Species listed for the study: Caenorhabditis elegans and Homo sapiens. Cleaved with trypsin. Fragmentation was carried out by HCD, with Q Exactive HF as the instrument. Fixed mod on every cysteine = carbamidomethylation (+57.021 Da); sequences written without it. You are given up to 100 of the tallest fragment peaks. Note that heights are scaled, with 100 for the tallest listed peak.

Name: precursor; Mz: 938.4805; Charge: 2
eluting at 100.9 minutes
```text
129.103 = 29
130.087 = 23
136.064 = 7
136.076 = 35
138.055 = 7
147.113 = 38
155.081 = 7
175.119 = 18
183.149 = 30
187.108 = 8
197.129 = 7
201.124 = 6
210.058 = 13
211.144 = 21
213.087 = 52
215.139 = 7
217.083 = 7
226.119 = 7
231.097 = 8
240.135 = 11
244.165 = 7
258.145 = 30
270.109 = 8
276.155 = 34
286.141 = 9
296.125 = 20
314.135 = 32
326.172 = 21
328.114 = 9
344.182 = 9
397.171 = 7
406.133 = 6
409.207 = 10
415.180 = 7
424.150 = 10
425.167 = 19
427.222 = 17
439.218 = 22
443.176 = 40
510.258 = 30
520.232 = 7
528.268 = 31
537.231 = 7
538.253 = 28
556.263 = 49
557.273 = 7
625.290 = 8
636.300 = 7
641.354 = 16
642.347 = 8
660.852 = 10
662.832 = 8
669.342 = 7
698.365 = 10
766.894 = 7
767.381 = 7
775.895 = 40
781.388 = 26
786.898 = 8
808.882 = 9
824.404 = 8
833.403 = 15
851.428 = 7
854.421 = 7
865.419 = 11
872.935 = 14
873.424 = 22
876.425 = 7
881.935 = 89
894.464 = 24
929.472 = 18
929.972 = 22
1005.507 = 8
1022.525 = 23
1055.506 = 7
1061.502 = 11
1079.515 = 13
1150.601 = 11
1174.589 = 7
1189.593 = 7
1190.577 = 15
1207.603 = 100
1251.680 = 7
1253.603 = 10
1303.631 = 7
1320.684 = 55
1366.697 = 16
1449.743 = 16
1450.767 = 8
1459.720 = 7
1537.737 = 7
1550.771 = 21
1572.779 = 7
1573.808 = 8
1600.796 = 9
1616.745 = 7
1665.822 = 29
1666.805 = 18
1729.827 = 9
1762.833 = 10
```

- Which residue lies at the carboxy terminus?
  Lysine (K)

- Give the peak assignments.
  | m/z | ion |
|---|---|
| 147.113 | y1 |
| 276.155 | y2 |
| 439.218 | y3 |
| 510.258 | y4 |
| 625.290 | y5 |
| 781.388 | y6 |
| 894.464 | y7 |
| 1022.525 | y8 |
| 1150.601 | y9 |
| 1207.603 | y10 |
| 1320.684 | y11 |
| 660.852 | y11++ |
| 1449.743 | y12 |
| 1550.771 | y13 |
| 775.895 | y13++ |
| 1665.822 | y14 |
| 833.403 | y14++ |
| 1762.833 | y15 |
| 881.935 | y15++ |
| 211.144 | b2 |
| 326.172 | b3 |
| 427.222 | b4 |
| 556.263 | b5 |
| 669.342 | b6 |
| 854.421 | b8 |
| 1251.680 | b11 |
| 1366.697 | b12 |
| 1600.796 | b14 |
| 1729.827 | b15 |
| 865.419 | b15++ |
| 129.103 | y1-H2O |
| 130.087 | y1-NH3 |
| 258.145 | y2-H2O |
| 1005.507 | y8-NH3 |
| 1189.593 | y10-H2O |
| 1190.577 | y10-NH3 |
| 766.894 | y13-H2O++ |
| 767.381 | y13-NH3++ |
| 824.404 | y14-H2O++ |
| 872.935 | y15-H2O++ |
| 873.424 | y15-NH3++ |
| 409.207 | b4-H2O |
| 538.253 | b5-H2O |
| 183.149 | a2 |
| 528.268 | a5 |
| 641.354 | a6 |
| 929.472 | p-H2O++ |
| 929.972 | p-NH3++ |
| 213.087 | internal-PD |
| 217.083 | internal-DT |
| 231.097 | internal-TE |
| 296.125 | internal-PDT-H2O |
| 314.135 | internal-PDT |
| 344.182 | internal-TEL |
| 443.176 | internal-PDTE |
| 136.076 | Imm-Y |

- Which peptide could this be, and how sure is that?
  LPDTELGQQIRDAYEK 0.99

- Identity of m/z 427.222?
  The signal at m/z 427.222 is annotated b4: the first 4 residues (LPDT), charge 1+.

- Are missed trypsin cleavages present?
  1 altogether: after R11.

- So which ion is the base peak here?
  You are looking at y10 at m/z 1207.603, which corresponds to the last 10 residues (GQQIRDAYEK), charge 1+.